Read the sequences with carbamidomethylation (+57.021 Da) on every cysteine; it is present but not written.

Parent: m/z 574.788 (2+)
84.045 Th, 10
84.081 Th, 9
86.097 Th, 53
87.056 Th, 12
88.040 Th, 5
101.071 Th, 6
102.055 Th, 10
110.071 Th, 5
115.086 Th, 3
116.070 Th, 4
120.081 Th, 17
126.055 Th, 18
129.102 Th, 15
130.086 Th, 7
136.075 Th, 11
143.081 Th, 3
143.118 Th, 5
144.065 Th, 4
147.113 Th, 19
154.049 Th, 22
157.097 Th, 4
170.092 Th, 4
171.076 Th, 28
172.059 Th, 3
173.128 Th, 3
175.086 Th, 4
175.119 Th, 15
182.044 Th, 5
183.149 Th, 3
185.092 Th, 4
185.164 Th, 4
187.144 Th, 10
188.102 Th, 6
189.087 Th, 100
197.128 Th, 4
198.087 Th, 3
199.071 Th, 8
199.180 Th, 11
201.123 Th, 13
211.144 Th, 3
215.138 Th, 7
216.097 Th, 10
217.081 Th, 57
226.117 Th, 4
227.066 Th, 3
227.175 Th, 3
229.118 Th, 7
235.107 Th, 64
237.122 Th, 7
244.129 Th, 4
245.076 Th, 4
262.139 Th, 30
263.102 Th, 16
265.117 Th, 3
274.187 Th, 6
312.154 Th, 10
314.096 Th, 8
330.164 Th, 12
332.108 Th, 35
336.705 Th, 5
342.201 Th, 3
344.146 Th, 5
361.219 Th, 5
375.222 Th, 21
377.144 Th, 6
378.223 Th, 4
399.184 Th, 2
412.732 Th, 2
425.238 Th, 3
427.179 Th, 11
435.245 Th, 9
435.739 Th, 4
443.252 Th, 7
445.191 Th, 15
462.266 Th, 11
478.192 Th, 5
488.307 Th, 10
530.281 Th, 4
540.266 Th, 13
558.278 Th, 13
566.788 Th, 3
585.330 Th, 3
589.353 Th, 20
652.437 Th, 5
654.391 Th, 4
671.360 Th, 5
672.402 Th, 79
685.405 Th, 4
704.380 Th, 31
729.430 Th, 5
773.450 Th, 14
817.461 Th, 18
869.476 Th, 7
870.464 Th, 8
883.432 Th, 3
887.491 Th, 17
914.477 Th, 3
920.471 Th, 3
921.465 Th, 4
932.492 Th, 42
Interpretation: SEDLDTLIDK
ID confidence: 99%
PTMs: none; Chemical formula: C48H81N11O21; Calculated mass: 1147.5608 Da; Bond coverage: 8 of 9; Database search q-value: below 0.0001; From protein: Structural maintenance of chromosomes protein (smc3, Q803N2); Organism: Danio rerio; Precursor neutral mass: 1147.561 Da
Fragment matches: imm(E-H2O) = 84.045, imm(K-NH3) = 84.081, imm(L/I) = 86.097, imm(D) = 88.040, imm(E) = 102.055, y1-H2O = 129.102, y1-NH3 = 130.086, y1 = 147.113, internal TL-CO = 187.144, a2 = 189.087, internal TL-H2O = 197.128, b2-H2O = 199.071, internal LI-CO = 199.180, internal DL-CO = 201.123, internal TL = 215.138, b2 = 217.081, internal ED-H2O = 227.066, internal LI = 227.175, internal DL = 229.118, y2-H2O = 244.129, internal ED = 245.076, y2 = 262.139, internal LDT-H2O = 312.154, b3-H2O = 314.096, internal LDT = 330.164, b3 = 332.108, internal LID = 342.201, internal DLD = 344.146, y3 = 375.222, b4-H2O = 427.179, internal LDTL = 443.252, b4 = 445.191, y4 = 488.307, y5 = 589.353, y6 = 704.380, y7 = 817.461, y8-H2O = 914.477, y8 = 932.492
Probably co-isolated: DFNTPLTVSR [z=2] - y1 = 175.119, b2 = 263.102, y3 = 361.219, b3 = 377.144, y4 = 462.266, b4 = 478.192, y6 = 672.402, y7 = 773.450, y8 = 887.491

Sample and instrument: Source species: Danio rerio. Conditions of this sample: material: whole brain homogenate. The digesting enzyme was trypsin. Mass spectrometer: Q Exactive.